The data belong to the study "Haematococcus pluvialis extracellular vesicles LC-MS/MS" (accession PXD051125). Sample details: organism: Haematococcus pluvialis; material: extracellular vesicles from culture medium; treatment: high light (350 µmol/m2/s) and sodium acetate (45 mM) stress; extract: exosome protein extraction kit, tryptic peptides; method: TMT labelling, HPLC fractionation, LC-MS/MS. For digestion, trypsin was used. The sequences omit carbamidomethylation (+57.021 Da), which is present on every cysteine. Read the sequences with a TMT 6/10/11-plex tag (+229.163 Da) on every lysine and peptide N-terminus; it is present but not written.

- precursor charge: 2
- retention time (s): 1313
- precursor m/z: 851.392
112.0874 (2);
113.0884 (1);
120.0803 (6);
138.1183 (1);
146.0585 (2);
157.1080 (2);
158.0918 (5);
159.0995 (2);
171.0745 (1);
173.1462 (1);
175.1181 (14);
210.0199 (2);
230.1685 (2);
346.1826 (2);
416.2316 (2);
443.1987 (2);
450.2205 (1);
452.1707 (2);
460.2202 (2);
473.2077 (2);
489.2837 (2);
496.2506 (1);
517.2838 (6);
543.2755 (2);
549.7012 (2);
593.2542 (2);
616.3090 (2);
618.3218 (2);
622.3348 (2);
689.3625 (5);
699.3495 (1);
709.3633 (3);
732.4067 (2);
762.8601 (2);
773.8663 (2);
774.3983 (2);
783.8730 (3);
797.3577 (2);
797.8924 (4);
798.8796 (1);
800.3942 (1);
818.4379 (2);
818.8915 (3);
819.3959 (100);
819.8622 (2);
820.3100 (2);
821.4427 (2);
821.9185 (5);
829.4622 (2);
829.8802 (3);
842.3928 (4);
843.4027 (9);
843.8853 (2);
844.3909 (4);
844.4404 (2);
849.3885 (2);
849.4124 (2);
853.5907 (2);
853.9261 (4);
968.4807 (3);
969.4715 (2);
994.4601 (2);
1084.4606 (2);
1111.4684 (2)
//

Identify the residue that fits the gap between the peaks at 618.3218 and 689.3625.
The separation is 71.0407, consistent with alanine (A) at residue mass 71.0371.

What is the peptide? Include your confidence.
#1 DATTACFM[+15.9949]VNGNR	99%

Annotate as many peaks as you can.
p-CH4SO^2 = 819.3959, y1 = 175.1181, imm F = 120.0803, b3 = 517.2838, b5 = 689.3625, y1-NH3 = 158.0918, p-H2O^2 = 842.3928, b2 = 416.2316, y4-NH3 = 443.1987, tag ion = 230.1685, y1-H2O = 157.1080, y3 = 346.1826, y9 = 1084.4606, b4 = 618.3218, imm R-NH3 = 112.0874, b6 = 849.3885, y10^2 = 593.2542, y4 = 460.2202, a3 = 489.2837

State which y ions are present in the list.
y1, y3, y4, y9 and y10.

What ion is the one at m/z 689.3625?
m/z 689.3625 is identified as b5, representing the first 5 residues (DATTA), charge 1+.

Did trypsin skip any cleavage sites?
None were missed.

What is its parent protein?
Elongation factor 3 (HaLaN_15471, A0A699ZAE7, Haematococcus lacustris), residues 188 to 200 (shared; other genes: 1).